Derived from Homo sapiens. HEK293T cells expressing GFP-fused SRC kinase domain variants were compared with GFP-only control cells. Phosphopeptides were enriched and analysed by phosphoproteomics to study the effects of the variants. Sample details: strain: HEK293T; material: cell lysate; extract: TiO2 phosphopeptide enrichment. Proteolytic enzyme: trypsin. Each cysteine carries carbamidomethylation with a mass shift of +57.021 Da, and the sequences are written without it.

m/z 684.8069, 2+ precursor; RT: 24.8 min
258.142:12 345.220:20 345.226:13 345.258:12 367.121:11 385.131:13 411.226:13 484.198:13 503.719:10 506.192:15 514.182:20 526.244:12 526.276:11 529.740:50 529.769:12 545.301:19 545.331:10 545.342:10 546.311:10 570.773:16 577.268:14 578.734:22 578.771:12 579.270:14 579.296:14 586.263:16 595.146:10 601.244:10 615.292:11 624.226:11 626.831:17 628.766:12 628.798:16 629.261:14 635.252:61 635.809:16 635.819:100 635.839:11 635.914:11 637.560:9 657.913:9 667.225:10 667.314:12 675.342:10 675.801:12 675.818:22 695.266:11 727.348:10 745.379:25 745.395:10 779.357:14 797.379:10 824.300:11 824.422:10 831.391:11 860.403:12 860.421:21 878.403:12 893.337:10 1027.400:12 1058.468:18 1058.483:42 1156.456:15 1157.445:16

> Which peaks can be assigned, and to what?
345.226	y(3)
545.301	y(5)
745.379	y(7)
860.403	y(8)
1027.400	y(9)
1156.456	y(10)
578.734	y(10)^2+
624.226	b(5)
695.266	b(6)
824.300	b(7)
1058.468	y(10)-H3PO4
529.740	y(10)-H3PO4^2+
579.270	y(11)-H3PO4^2+
411.226	b(4)-H3PO4
526.244	b(5)-H3PO4
797.379	b(8)-H3PO4
635.819	p-H3PO4^2+
675.801	p-H2O^2+

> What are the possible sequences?
LVES(+79.97)DAEAEAVR
Confidence: confident, 99%

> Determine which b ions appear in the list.
b5, b6 and b7.

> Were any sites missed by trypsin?
There are none.

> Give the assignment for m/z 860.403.
The ion at m/z 860.403 is y(8), corresponding to the last 8 residues (DAEAEAVR), charge 1+.